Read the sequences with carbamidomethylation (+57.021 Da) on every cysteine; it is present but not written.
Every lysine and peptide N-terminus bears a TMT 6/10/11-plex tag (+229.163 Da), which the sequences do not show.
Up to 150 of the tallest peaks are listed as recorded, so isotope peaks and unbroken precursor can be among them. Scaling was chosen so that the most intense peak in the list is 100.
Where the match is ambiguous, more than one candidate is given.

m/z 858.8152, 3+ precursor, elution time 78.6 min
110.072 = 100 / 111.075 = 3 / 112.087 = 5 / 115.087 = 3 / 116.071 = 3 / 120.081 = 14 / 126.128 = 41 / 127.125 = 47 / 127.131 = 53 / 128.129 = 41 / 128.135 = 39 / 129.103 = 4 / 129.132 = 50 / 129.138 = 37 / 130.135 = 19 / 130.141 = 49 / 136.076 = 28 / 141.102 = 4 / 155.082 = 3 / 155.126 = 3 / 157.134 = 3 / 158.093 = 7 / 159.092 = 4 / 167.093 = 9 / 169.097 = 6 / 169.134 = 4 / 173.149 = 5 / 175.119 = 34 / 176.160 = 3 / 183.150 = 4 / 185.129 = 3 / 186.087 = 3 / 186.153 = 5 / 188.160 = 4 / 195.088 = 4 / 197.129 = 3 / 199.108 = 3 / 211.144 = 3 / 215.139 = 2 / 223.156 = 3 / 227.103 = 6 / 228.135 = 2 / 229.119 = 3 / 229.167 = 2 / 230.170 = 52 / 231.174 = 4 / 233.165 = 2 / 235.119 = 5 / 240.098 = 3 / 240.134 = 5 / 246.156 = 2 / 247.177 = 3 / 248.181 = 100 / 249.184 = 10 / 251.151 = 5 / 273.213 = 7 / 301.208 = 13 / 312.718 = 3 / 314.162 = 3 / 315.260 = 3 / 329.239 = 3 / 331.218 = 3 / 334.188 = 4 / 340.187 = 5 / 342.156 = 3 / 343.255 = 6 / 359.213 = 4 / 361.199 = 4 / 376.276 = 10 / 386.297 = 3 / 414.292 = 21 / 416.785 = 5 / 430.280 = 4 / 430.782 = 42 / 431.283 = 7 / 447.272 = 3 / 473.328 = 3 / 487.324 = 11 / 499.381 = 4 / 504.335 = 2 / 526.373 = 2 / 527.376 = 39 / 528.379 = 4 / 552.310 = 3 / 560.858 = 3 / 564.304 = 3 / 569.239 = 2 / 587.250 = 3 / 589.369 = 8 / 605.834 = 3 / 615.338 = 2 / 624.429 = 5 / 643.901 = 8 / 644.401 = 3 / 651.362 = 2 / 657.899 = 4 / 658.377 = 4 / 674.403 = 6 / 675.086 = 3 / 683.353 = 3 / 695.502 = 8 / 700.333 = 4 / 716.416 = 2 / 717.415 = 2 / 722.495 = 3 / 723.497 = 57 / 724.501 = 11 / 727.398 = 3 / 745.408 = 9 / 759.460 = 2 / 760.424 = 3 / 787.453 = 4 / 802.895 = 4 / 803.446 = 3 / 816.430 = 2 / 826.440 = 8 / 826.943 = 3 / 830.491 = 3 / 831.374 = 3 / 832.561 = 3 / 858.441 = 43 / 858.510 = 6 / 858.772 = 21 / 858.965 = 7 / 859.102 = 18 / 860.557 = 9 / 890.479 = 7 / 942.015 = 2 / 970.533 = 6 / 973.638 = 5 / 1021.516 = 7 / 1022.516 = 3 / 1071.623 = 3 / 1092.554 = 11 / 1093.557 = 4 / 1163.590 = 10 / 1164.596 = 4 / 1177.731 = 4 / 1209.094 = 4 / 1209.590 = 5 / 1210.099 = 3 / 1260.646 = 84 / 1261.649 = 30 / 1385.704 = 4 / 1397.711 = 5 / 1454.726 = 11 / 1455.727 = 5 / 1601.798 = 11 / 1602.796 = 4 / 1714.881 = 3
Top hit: AIIPVHLFGHPAAMSEIMAIAR (firm, 99%)
Modifications: only the fixed ones
Elemental formula: C115[13C]4H193N30[15N]O28S2
Theoretical neutral mass: 2573.4177 Da
Precursor mass error: +2.3 ppm
Observed mass: 2573.424 Da
Stretches of unproven order: I17-M18, A19-I20
Peak assignments: H immonium 110.072, H immonium isotope 111.075, R-NH3 immonium 112.087, F immonium 120.081, reporter 126.128, reporter 127.125, reporter 127.131, reporter 128.129, reporter 128.135, reporter 129.132, reporter 129.138, reporter 130.135, reporter 130.141, int PA-CO 141.102, int AI-CO 157.134, y_1-NH3 158.093, int GH-CO 167.093, int PA 169.097, int PV-CO 169.134, y_1 175.119, int IP-CO 183.150, int AI 185.129, int GH 195.088, int PV 197.129, int IP 211.144, int HL-CO 223.156, cleaved tag 230.170, cleaved tag isotope 231.174, int HP 235.119, int PAA 240.134, y_2 246.156, int HL 251.151, a_1 273.213, b_1 301.208, int PVH 334.188, int FGH 342.156, a_2 386.297, b_2 414.292, y_4 430.280, b_6++ 430.782, b_6++ isotope 431.283, int IPVH 447.272, b_7++ 487.324, a_3 499.381, b_3 527.376, b_3 isotope 528.379, b_8++ 560.858, int PAAMSE 587.250, b_9++ 589.369, b_4 624.429, int PVHLFG 651.362, b_10++ 657.899, y_6 674.403, a_5 695.502, b_5 723.497, b_5 isotope 724.501, y_7 803.446, a_6 832.561, b_6 860.557, y_8 890.479, b_16-H2O++ 942.015, b_7 973.638, y_9 1021.516, y_9 isotope 1022.516, y_10 1092.554, y_10 isotope 1093.557, y_11 1163.590, y_11 isotope 1164.596, b_9 1177.731, y_12 1260.646, y_12 isotope 1261.649, y_13 1397.711, y_14 1454.726, y_14 isotope 1455.727, y_15 1601.798, y_15 isotope 1602.796, y_16 1714.881

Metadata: Species: Synechococcus elongatus PCC 7942 = FACHB-805. The study installs and optimizes an orthogonal degron system for inducible, controlled protein degradation in the cyanobacterium Synechococcus elongatus PCC 7942. Proteome-wide effects were assessed by TMT-labelled quantitative proteomics comparing uninduced cultures with cultures induced for 2 h and 4 h, three replicates each, all multiplexed in one run. Recorded for this sample: strain: PCC 7942; method: TMT labelling, nanoLC-MS/MS Q Exactive HF-X, HCD DDA; mixed conditions: uninduced, 2 h induced, 4 h induced degron system (3 replicates each). The proteins underwent trypsin digestion.